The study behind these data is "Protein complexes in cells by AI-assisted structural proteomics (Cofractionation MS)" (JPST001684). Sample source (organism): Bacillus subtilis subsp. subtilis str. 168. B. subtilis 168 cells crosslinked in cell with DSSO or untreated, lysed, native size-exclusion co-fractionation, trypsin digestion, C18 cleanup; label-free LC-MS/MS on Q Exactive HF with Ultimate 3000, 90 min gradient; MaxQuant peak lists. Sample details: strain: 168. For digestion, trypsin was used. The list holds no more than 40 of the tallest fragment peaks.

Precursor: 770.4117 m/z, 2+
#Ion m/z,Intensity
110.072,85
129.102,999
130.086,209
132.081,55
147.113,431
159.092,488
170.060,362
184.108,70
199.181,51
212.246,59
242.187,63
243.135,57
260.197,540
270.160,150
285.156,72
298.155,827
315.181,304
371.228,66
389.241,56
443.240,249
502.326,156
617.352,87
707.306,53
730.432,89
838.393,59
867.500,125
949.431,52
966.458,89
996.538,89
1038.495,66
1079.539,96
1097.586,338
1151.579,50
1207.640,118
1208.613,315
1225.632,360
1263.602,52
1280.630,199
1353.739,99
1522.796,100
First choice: WKQTEHLDLELK (prob. 0.99)
Calculated monoisotopic mass: 1538.8093 Da
Precursor mass error: -0.3 ppm
Bond coverage: 11 of 11
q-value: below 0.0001
Organism: Bacillus subtilis
Order taken from the database: none
Identified fragments:
* 110.072 = imm H
* 129.102 = y1-H2O+
* 130.086 = y1-NH3+
* 147.113 = y1+
* 159.092 = imm W
* 242.187 = y2-H2O+
* 243.135 = internal-LE
* 260.197 = y2+
* 298.155 = b2-NH3+
* 315.181 = b2+
* 371.228 = y3-H2O+
* 389.241 = y3+
* 443.240 = b3+
* 502.326 = y4+
* 617.352 = y5+
* 730.432 = y6+
* 867.500 = y7+
* 996.538 = y8+
* 1038.495 = b8+
* 1097.586 = y9+
* 1151.579 = b9+
* 1207.640 = y10-H2O+
* 1208.613 = y10-NH3+
* 1225.632 = y10+
* 1263.602 = b10-NH3+
* 1280.630 = b10+
* 1353.739 = y11+